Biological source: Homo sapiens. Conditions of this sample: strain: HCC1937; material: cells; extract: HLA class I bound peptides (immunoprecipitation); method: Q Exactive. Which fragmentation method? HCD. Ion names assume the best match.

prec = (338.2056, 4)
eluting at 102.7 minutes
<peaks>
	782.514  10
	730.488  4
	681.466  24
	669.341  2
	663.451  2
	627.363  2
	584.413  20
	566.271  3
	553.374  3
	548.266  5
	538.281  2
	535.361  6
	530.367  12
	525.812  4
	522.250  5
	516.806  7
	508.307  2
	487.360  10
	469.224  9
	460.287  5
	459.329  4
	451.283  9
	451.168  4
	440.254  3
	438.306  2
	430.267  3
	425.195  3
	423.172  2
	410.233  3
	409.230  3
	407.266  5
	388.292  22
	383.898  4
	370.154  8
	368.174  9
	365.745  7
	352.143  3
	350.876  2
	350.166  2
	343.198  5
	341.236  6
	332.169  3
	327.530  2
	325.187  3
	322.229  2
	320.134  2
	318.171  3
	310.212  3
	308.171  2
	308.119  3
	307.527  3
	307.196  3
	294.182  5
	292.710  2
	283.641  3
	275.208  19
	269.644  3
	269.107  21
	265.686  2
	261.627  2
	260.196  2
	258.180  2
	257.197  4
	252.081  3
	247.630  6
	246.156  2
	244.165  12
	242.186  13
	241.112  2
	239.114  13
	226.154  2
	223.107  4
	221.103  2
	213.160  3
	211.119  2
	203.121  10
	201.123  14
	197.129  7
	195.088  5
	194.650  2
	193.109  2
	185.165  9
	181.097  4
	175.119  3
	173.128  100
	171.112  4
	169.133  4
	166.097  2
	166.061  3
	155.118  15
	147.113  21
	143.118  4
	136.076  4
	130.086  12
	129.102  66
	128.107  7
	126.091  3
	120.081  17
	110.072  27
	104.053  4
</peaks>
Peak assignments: 104.053 [immonium M], 110.072 [immonium H], 129.102 [y1-H2O], 130.086 [y1-NH3], 147.113 [y1], 169.133 [int(PV-CO)], 173.128 [a2], 185.165 [int(LV-CO)], 194.650 [y3++], 197.129 [int(PV)], 201.123 [b2], 211.119 [int(HT-CO)], 213.160 [int(LV)], 221.103 [int(HT-H2O)], 239.114 [int(HT)], 241.112 [int(MH-CO)], 242.186 [int(LK)], 257.197 [y2-H2O], 258.180 [y2-NH3], 269.107 [int(MH)], 275.208 [y2], 292.710 [y5++], 294.182 [int(PPV)], 307.196 [y8+++], 307.527 [y8+++ M+1], 310.212 [int(PVL)], 341.236 [y6++], 350.876 [y9+++], 352.143 [int(MHT-H2O)], 368.174 [int(VMH)], 370.154 [int(MHT)], 383.898 [y10+++], 388.292 [y3], 407.266 [int(PPVL)], 438.306 [int(PVLK)], 451.283 [y8-H2O++], 460.287 [y8++], 469.224 [int(VMHT)], 487.360 [y4], 516.806 [y9-H2O++], 525.812 [y9++], 535.361 [int(PPVLK)], 584.413 [y5], 669.341 [b6], 681.466 [y6], 782.514 [y7]
Possible sequences:
  SLVMHTPPVLKK (confidence 99%)
PTMs: none | Formula: C62H108N16O15S | Error: +2.4 ppm | Explained intensity: 70% | Bonds covered: 10 of 11 | Protein match: Proliferation marker protein Ki-67 (MKI67, P46013) | Location: 538-549 | Protein's organism: Homo sapiens | Precursor neutral mass: 1348.793 Da